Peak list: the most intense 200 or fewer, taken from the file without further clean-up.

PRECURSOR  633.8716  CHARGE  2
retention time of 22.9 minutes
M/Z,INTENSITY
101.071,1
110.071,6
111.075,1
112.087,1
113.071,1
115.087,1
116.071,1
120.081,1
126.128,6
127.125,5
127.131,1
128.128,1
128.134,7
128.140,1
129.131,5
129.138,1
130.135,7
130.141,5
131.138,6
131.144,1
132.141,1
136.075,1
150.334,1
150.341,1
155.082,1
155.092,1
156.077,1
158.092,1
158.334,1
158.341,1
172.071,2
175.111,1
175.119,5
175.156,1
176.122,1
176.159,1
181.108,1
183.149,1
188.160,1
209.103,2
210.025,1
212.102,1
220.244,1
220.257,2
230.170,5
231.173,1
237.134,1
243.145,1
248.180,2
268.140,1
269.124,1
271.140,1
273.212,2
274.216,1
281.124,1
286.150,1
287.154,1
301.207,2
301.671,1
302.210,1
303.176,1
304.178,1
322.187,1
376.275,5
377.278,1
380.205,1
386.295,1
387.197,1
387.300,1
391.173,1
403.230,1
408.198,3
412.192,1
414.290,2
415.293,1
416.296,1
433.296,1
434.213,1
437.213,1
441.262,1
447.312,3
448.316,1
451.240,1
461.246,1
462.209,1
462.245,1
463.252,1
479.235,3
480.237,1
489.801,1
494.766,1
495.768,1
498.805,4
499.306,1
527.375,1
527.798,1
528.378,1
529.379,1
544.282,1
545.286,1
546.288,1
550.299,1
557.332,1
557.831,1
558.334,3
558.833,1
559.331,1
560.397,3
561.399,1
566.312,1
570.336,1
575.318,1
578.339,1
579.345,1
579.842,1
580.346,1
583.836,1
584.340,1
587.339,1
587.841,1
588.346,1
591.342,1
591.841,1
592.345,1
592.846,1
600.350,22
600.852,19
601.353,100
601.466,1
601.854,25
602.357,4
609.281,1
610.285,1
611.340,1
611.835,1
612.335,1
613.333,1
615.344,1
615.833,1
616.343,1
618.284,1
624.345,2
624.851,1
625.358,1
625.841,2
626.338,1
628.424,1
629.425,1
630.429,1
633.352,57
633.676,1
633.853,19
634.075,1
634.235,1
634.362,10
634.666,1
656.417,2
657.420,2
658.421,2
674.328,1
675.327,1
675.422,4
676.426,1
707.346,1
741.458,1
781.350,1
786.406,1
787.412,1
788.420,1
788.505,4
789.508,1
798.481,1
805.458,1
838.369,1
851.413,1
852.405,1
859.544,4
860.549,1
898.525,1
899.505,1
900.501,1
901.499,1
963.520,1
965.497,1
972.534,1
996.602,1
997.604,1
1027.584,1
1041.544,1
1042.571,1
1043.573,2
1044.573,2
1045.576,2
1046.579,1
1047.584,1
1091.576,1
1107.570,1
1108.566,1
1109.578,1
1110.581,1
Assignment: NGVHALDIAK[+229.1629] 99%
PTMs: a TMT 6/10/11-plex tag on K10
Theoretical neutral mass: 1265.7295 Da
Bonds covered: 8 of 9
Neutral mass: 1265.729 Da
Residues the ladder does not order: N1-G2
Ion assignments:
ion	m/z
y1	376.275
y2	447.312
y3	560.397
y4	675.422
y5	788.505
y6	859.544
y7	996.602
y7^2+	498.805
b2	172.071
b3	271.140
b4	408.198
b5	479.235
b7	707.346
y7-H2O^2+	489.801
b4-NH3	391.173
b5-NH3	462.209
a3	243.145
a4	380.205
a5	451.240
p-NH3^2+	625.358
internal-HAL	322.187
internal-HALD	437.213
Imm-H	110.071
intact tag	230.170
reporter	126.128
reporter	127.125
reporter	127.131
reporter	128.128
reporter	128.134
reporter	128.140
reporter	129.131
reporter	129.138
reporter	130.135
reporter	130.141
reporter	131.138
reporter	131.144
Imm-H isotope	111.075
reporter isotope	132.141
intact tag isotope	231.173
y1 isotope	377.278
y2 isotope	448.316
b5 isotope	480.237
y7^2+ isotope	499.306
y3 isotope	561.399
y4 isotope	676.426
y5 isotope	789.508
y6 isotope	860.549
y7 isotope	997.604

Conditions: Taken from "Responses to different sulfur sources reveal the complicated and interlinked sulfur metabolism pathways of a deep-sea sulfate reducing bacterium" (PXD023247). Sample: Oceanidesulfovibrio marinus. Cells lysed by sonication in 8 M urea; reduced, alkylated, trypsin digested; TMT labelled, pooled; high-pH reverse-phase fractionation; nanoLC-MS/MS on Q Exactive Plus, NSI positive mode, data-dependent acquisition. Experimental condition: run type: fraction series; strain: CS1; material: cells. Digestion was done with trypsin. The fragmentation method was HCD, and the measurements were made on Q Exactive Plus.